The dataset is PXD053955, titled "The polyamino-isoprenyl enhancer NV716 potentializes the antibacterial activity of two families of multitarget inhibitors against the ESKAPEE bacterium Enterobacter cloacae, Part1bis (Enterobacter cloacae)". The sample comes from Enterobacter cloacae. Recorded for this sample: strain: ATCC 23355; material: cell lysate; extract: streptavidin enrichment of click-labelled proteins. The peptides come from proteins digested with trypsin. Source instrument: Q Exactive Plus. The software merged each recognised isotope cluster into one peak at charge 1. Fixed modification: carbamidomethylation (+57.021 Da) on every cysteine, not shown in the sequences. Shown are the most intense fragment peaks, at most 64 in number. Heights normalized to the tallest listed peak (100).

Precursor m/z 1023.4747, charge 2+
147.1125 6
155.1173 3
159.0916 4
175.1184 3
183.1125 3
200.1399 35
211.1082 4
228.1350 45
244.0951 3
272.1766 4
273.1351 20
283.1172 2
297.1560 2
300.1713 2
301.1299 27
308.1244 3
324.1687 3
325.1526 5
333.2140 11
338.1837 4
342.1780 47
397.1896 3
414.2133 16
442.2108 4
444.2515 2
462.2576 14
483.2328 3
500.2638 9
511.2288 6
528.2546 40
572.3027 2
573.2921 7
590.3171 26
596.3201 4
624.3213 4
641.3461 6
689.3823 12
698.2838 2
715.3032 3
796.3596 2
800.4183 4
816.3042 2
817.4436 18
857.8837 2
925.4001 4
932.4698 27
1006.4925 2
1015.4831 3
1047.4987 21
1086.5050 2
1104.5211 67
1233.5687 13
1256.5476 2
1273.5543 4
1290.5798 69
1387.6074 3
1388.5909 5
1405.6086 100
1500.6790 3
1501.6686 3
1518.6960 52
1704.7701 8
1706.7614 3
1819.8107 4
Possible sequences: {"NINWLDGEGN[+0.9840]DQVQESVK": "99%"}
Modifications: deamidation on N10; Formula: C86H132N24O34; Theoretical neutral mass: 2044.9338 Da; Share of listed intensity explained: 93%; Backbone bonds with an ion: 15 of 17; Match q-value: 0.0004
Ions assigned: 147.1125 [y(1)+], 159.0916 [W immonium], 200.1399 [a(2)+], 211.1082 [b(2)-NH3+], 228.1350 [b(2)+], 244.0951 [int(DQ)], 272.1766 [int(WL-CO)], 273.1351 [int(NW-CO)], 300.1713 [int(WL)], 301.1299 [int(NW)], 324.1687 [b(3)-H2O+], 325.1526 [b(3)-NH3+], 333.2140 [y(3)+], 342.1780 [b(3)+], 414.2133 [int(INW)], 444.2515 [y(4)-H2O+], 462.2576 [y(4)+], 500.2638 [a(4)+], 511.2288 [b(4)-NH3+], 528.2546 [b(4)+], 572.3027 [y(5)-H2O+], 573.2921 [y(5)-NH3+], 590.3171 [y(5)+], 624.3213 [b(5)-NH3+], 641.3461 [b(5)+], 689.3823 [y(6)+], 796.3596 [b(7)-NH3+], 800.4183 [y(7)-NH3+], 817.4436 [y(7)+], 925.4001 [b(8)-NH3+], 932.4698 [y(8)+], 1047.4987 [y(9)+], 1086.5050 [y(10)-H2O+], 1104.5211 [y(10)+], 1233.5687 [y(11)+], 1273.5543 [y(12)-NH3+], 1290.5798 [y(12)+], 1387.6074 [y(13)-H2O+], 1388.5909 [y(13)-NH3+], 1405.6086 [y(13)+], 1500.6790 [y(14)-H2O+], 1501.6686 [y(14)-NH3+], 1518.6960 [y(14)+], 1704.7701 [y(15)+]